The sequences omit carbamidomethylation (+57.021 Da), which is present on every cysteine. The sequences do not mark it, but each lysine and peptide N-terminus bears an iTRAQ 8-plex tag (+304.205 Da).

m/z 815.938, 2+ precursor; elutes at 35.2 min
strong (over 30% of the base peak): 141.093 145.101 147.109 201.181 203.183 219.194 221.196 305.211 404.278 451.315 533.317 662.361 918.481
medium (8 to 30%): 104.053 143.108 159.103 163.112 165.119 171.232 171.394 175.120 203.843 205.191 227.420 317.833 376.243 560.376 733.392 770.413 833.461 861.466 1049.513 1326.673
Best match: VEEAQGMMK
Chance of being right: 99%
Theoretical neutral mass: 1629.8680 Da | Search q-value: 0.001 | Source protein: Luc7-like protein (LUC7L3, A0A452EDC9) | Residues: 152-160 | Precursor neutral mass: 1629.861 Da
Peak labels: 104.053 [imm(M)], 305.211 [cleaved tag], 404.278 [b1+], 451.315 [y1+], 533.317 [b2+], 662.361 [b3+], 733.392 [b4+], 770.413 [y4+], 833.461 [a5+], 861.466 [b5+], 918.481 [b6+], 1049.513 [b7+]

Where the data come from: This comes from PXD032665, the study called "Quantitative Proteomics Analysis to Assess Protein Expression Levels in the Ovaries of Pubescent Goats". Taxonomy: Capra hircus. Enzyme used for proteolysis: trypsin. The instrument was Q Exactive HF.